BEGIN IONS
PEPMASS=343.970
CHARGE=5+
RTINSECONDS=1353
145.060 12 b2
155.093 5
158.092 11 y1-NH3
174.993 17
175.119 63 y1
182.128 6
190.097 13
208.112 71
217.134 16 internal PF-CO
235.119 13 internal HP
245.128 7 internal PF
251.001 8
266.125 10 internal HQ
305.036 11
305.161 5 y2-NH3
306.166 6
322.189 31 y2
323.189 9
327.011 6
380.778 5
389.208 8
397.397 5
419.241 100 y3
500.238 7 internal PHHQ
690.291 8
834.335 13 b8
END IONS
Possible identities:
#1 SGSC(cam)AHPHHQVVPFR	fairly confident, 90%
Calculated monoisotopic mass: 1714.8110 Da; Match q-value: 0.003; Protein match: Amyloid beta precursor like protein 1 (APLP1, P51693); Organism: Homo sapiens

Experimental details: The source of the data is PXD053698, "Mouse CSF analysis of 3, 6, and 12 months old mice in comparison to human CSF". Organisms in this study: Homo sapiens and Mus musculus. The sample: clinical group: no history of neurological disease; material: cerebrospinal fluid. Protease used: trypsin. These are HCD spectra acquired on Q Exactive.